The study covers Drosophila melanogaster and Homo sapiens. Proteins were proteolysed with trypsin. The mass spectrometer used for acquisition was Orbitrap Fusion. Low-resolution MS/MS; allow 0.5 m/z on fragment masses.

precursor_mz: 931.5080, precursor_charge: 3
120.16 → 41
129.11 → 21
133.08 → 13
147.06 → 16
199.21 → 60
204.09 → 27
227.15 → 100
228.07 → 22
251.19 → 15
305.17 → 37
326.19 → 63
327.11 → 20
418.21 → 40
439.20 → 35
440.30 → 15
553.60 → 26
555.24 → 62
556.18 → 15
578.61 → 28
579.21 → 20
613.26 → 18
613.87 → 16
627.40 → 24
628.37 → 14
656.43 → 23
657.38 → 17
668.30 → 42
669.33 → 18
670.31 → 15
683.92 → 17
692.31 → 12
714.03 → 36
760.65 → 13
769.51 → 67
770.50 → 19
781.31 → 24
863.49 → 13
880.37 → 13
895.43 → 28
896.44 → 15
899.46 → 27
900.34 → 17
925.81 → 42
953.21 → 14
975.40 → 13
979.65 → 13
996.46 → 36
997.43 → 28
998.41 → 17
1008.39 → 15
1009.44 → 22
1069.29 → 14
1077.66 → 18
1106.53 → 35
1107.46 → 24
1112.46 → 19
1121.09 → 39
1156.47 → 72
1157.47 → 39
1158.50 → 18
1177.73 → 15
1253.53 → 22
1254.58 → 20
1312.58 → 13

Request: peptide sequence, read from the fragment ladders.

The neutral mass of the precursor (m/z 931.5080, 3+) is 2791.502 Da.

The y series goes from the C-terminus, and its starting value is water plus a proton (19.018):
y1 147.06: +128.04 = K/Q
y2 204.09: +57.03 = G
y3 305.17: +101.08 = T
y4 418.21: +113.04 = L/I
y5 555.24: +137.03 = H
y6 668.30: +113.06 = L/I
y7 781.31: +113.01 = L/I
y8 895.43: +114.12 = N
y9 996.46: +101.03 = T
y10 1156.47: +160.01 = C(+57.02)
y? 1312.58: +156.11 = possibly R, or G + V
Delta (MH+ - last y): 1479.93 = an open gap

b ladder (N-terminus first), start = proton (1.007):
b2 227.15: +226.14 = possibly E + P, or L/I + L/I
b3 326.19: +99.04 = V
b4 439.20: +113.01 = L/I
b? 863.49: +424.29 = an open gap
b? 1106.53: +243.04 = possibly D + K/Q, or E + N, or G + W, or R + S
b? 1253.53: +147.00 = F

b 1253.53 plus y 1312.58 differs from the neutral mass plus two protons by 227.41 = possibly A + R, or K/Q + V, or L/I + N

These singly charged ions give only part of the sequence: [226.14 Da]VL[424.29 Da][243.04 Da]F[227.41 Da][156.11 Da]C(+57.02)TNLLHLTG(K/Q). Read L as L or I.

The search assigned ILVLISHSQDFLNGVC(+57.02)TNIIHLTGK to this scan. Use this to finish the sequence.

The gap of 226.14 is IL, calculated 226.168.
The gap of 424.29 is ISHS, calculated 424.207.
The gap of 243.04 is QD, calculated 243.086.
The gap of 227.41 is LN, calculated 227.127.
The gap of 156.11 is GV, calculated 156.090.
Its calculated mass is 2791.505 Da, and the precursor gives 2791.502.

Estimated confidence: 0.99
Marked peaks: [(147.06, "y1"), (204.09, "y2"), (305.17, "y3"), (418.21, "y4"), (555.24, "y5"), (668.30, "y6"), (781.31, "y7"), (895.43, "y8"), (996.46, "y9"), (1156.47, "y10"), (1312.58, "y12"), (714.03, "y13^2"), (1009.44, "y18^2"), (1077.66, "y19^2"), (1121.09, "y20^2"), (1177.73, "y21^2"), (227.15, "b2"), (326.19, "b3"), (439.20, "b4"), (863.49, "b8"), (1106.53, "b10"), (1253.53, "b11"), (627.40, "b11^2"), (683.92, "b12^2"), (769.51, "b14^2"), (899.46, "b16^2"), (129.11, "y1-18"), (199.21, "a2"), (925.81, "precursor-18^3"), (120.16, "imm. F"), (556.18, "y5 13C"), (669.33, "y6 13C"), (896.44, "y8 13C"), (997.43, "y9 13C"), (1107.46, "b10 13C"), (1157.47, "y10 13C"), (1254.58, "b11 13C")]